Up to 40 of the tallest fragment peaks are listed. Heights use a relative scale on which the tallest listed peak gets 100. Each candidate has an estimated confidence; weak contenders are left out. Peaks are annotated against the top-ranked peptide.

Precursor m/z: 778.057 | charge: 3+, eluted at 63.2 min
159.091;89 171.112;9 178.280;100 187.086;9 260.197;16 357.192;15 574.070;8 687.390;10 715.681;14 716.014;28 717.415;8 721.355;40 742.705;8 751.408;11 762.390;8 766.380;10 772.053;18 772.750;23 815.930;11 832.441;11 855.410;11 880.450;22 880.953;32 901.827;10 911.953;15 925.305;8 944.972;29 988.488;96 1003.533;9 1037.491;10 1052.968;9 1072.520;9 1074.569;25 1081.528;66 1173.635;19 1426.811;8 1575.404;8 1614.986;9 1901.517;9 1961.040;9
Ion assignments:
260.20 y2 +IK
717.42 y6
832.44 y7 +D
1074.57 y9 +IE
1173.64 y10 +V
751.41 y13^2 +EAK
815.93 y14^2 +E
880.45 y15^2 +E
944.97 y16^2 +E
988.49 y17^2 +S
1081.53 y18^2 +W
721.36 y18^3
171.11 b2 +GL
357.19 b3 +W
1072.52 y18-H2O^2
772.05 precursor-H2O^3
159.09 imm(W)
880.95 y15^2 M+1
Proposed peptide: GLWSEEEEAKVIEDAKEEIK
How sure: firm
PTMs: none | Chemical formula: C102H162N24O38 | Calculated mass: 2331.1482 Da | Share of listed intensity explained: 61% | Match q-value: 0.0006 | Source protein: Pyruvate dehydrogenase E1 component subunit alpha (pdhA, P21881) | Residues: 310-329 | Organism: Bacillus subtilis | Precursor neutral mass: 2331.149 Da | Order taken from the database: G1-L2, E8-K10, I12-E13, A15-E18, I19-K20

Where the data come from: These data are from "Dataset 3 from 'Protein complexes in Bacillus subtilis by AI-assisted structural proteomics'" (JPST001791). Species sampled: Bacillus subtilis subsp. subtilis str. 168. Sample conditions: strain: 168; material: cells, soluble proteome; treatment: in-cell crosslinking with DSSO; extract: crosslinked peptides enriched by cation exchange and size exclusion chromatography. Digestion protease: trypsin. The instrument used was Orbitrap Fusion Lumos.